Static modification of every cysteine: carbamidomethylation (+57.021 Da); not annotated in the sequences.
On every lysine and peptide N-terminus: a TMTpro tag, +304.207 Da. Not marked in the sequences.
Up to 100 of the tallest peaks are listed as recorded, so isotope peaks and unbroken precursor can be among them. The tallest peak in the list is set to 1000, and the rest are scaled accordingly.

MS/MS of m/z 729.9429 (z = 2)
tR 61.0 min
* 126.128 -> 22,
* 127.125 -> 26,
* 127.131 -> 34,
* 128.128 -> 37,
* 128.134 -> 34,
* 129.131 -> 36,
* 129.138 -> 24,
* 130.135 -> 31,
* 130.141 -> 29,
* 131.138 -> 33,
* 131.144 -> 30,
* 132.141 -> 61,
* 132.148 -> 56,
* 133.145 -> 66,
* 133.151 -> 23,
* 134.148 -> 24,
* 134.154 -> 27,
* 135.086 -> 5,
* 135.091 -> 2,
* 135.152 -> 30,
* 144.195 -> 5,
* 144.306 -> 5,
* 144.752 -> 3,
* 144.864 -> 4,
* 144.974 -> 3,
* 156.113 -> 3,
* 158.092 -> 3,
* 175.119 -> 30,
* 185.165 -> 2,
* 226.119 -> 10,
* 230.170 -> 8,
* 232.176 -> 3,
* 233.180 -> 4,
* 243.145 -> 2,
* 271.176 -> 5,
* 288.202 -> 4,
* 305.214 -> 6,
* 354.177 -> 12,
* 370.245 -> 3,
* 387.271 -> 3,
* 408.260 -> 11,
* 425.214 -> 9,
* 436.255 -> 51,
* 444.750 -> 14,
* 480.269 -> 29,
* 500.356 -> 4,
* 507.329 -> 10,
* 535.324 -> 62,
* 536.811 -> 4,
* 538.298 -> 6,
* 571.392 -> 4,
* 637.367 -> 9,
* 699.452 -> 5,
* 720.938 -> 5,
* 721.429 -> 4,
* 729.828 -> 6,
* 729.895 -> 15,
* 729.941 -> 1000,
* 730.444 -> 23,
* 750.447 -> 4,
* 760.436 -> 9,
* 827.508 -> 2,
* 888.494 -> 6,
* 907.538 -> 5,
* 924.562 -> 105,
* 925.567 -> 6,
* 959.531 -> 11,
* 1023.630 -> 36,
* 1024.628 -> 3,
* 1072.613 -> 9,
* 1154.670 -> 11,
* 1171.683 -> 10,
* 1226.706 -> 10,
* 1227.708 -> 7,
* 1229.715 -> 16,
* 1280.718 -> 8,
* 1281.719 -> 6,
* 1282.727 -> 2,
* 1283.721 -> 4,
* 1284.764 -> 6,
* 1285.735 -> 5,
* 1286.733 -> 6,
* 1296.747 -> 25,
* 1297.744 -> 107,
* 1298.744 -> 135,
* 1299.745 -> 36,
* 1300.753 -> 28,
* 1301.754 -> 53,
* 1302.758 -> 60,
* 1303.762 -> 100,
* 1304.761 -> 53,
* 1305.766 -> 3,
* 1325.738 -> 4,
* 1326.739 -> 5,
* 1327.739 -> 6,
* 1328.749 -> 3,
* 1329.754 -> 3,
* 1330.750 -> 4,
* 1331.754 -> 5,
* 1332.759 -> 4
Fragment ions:
mz,ion
175.119,y1 +R
288.202,y2 +I
387.271,y3 +V
500.356,y4 +L
571.392,y5 +A
699.452,y6 +Q
827.508,y7 +Q
924.562,y8 +P
1023.630,y9 +V
436.255,b1 +M
535.324,b2 +V
760.436,b4 +PQ
888.494,b5 +Q
959.531,b6 +A
1072.613,b7 +L
1171.683,b8 +V
1284.764,b9 +I
158.092,y1-NH3
271.176,y2-NH3
370.245,y3-NH3
907.538,y8-NH3
408.260,a1
507.329,a2
720.938,precursor-H2O^2+
721.429,precursor-NH3^2+
729.941,precursor^2+
354.177,PQQ internal
425.214,PQQA internal
538.298,PQQAL internal
637.367,PQQALV internal
305.214,intact tag
126.128,reporter
127.125,reporter
127.131,reporter
128.128,reporter
128.134,reporter
129.131,reporter
129.138,reporter
130.135,reporter
130.141,reporter
131.138,reporter
131.144,reporter
132.141,reporter
132.148,reporter
133.145,reporter
133.151,reporter
134.148,reporter
134.154,reporter
135.152,reporter
730.444,precursor^2+ isotope
925.567,y8 isotope
1024.628,y9 isotope
Peptide call: MVPQQALVIR [confident]
Mods: only the fixed ones
Formula: C59[13C]7H116N16[15N]2O16S
Bonds covered: 9 of 9
Termini: one end was not made by the enzyme
Stretches of unproven order: none

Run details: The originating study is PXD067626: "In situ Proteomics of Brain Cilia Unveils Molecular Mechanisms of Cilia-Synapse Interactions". Source organism: Mus musculus. Experimental condition: extract: streptavidin-enriched biotinylated proteins; fraction: fraction 10. Enzymatic digestion was performed using trypsin. Fragment ions were generated by HCD.